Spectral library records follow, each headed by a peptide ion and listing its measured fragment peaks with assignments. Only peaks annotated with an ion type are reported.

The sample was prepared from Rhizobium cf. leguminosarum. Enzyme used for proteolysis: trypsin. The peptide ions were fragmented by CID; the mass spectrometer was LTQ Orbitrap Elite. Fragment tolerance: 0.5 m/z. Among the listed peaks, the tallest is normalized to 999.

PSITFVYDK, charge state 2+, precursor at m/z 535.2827
166.90 / 68 <b2-H2O+>
184.91 / 151 <b2+>
280.00 / 139 <b3-H2O+>
381.07 / 82 <b4-H2O+>
399.07 / 68 <b4+>
425.09 / 98 <y3+>
524.12 / 117 <y4+>
526.07 / 999 <p-H2O++>
671.28 / 243 <y5+>
672.33 / 73 <y5+ 13C>
772.35 / 484 <y6+>
773.34 / 228 <y6+ 13C>
885.39 / 550 <y7+>
886.44 / 259 <y7+ 13C>
923.33 / 81 <b8+>
972.51 / 282 <y8+>
973.50 / 221 <y8+ 13C>
Confidence in the match: 99%

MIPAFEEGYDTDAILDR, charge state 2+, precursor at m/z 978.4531
403.02 / 22 <y3+>
560.11 / 24 <b5+>
587.16 / 22 <y5+>
702.18 / 19 <y6+>
803.21 / 33 <y7+>
818.19 / 20 <b7+>
856.71 / 999 <y15++>
918.19 / 60 <y8+>
1081.23 / 42 <y9+>
1082.24 / 22 <y9+ 13C>
1138.37 / 108 <y10+>
1139.39 / 48 <y10+ 13C>
1267.51 / 46 <y11+>
1268.45 / 43 <y11+ 13C>
1396.47 / 52 <y12+>
1397.52 / 42 <y12+ 13C>
1440.53 / 17 <b13+>
1543.54 / 23 <y13+>
1553.55 / 46 <b14+>
1554.47 / 38 <b14+ 13C>
1711.67 / 22 <y15+>
Confidence in the match: 99%

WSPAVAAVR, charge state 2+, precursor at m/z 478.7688
245.97 / 41 <a2+>
273.86 / 300 <b2+ or y2+>
342.02 / 999 <y7++>
345.05 / 38 <y3+>
416.10 / 102 <y4+>
470.04 / 385 <p-H2O++>
515.18 / 47 <y5+>
541.05 / 43 <b5+>
683.28 / 755 <y7+>
684.28 / 165 <y7+ 13C>
770.34 / 26 <y8+>
Confidence in the match: 98%

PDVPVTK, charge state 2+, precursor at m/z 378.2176
146.90 / 58 <y1+>
184.98 / 341 <a2+>
212.87 / 999 <b2+>
247.93 / 118 <y2+>
294.98 / 52 <b3-NH3+>
311.99 / 436 <b3+>
369.00 / 514 <p-H2O++>
444.17 / 557 <y4+>
445.00 / 115 <y4+ 13C>
508.10 / 74 <b5+>
543.19 / 519 <y5+>
544.21 / 105 <y5+ 13C>
609.18 / 217 <b6+>
658.20 / 501 <y6+>
659.22 / 110 <y6+ 13C>
Confidence in the match: 95%

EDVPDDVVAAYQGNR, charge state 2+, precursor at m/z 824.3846
474.10 / 142 <y4+>
637.18 / 468 <y5+>
638.22 / 165 <y5+ 13C>
652.84 / 999 <y12++>
702.26 / 212 <y13++>
708.20 / 426 <y6+>
709.20 / 150 <y6+ 13C>
752.27 / 270 <b7-H2O+>
770.19 / 131 <b7+>
779.34 / 732 <y7+>
780.35 / 226 <y7+ 13C>
851.23 / 409 <b8-H2O+>
852.28 / 209 <b8-H2O+ 13C>
869.21 / 144 <b8+>
878.36 / 478 <y8+>
879.36 / 156 <y8+ 13C>
940.29 / 147 <b9+>
1011.47 / 182 <b10+>
1304.62 / 397 <y12+>
1305.57 / 208 <y12+ 13C>
Confidence in the match: 99%